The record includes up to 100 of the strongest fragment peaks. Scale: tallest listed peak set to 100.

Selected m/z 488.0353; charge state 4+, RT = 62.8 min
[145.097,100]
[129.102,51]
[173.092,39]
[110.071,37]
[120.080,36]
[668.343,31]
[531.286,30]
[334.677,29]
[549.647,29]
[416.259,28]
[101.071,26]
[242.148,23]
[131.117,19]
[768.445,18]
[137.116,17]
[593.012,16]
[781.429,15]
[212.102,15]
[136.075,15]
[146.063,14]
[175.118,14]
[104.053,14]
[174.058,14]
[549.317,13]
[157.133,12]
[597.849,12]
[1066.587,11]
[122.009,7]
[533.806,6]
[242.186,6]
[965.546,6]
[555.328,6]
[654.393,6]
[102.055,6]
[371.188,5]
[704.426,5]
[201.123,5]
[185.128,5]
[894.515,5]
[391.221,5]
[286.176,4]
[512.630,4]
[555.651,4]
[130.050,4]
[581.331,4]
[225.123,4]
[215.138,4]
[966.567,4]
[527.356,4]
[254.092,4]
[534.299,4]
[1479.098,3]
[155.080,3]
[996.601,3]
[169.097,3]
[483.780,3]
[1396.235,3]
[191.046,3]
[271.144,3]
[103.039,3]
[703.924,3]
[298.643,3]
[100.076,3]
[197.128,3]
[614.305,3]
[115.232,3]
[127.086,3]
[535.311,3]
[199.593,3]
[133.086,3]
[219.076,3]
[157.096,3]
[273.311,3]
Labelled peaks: [(101.071, "Q immonium"), (102.055, "E immonium"), (110.071, "H immonium"), (145.097, "a2"), (155.080, "b2-H2O"), (157.133, "internal-AL-CO"), (173.092, "b2"), (175.118, "y1"), (185.128, "internal-AL"), (242.148, "internal-LQ"), (242.186, "internal-LK"), (286.176, "b3"), (334.677, "y6^2+"), (371.188, "internal-LQE"), (391.221, "y7^2+"), (416.259, "y4"), (483.780, "prec-NH3^4+"), (512.630, "y14^3+"), (531.286, "y5"), (533.806, "y10^2+"), (555.328, "y15^3+"), (593.012, "y16^3+"), (597.849, "y11^2+"), (654.393, "y12^2+"), (668.343, "y6"), (703.924, "y13^2+"), (704.426, "y13^2+ isotope"), (768.445, "y14^2+"), (781.429, "y7"), (894.515, "y8"), (965.546, "y9"), (966.567, "b9-H2O"), (1066.587, "y10")]
Leading candidate: TALQEVLKTALIHDGLAR
Match confidence: 0.99
Other possibilities: none
Explained intensity: 61% | Source protein: Small ribosomal subunit protein eS12 (RPS12, P25398) | Position in protein: 16-33 | Residues whose order the peaks leave open: T1-A2, G15-A17

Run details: Source organism: Homo sapiens. Experimental condition: material: cell lysate; method: SILAC, Q Exactive; silac pair: MCF-10A vs MCF-7. Fragment ions were generated by HCD.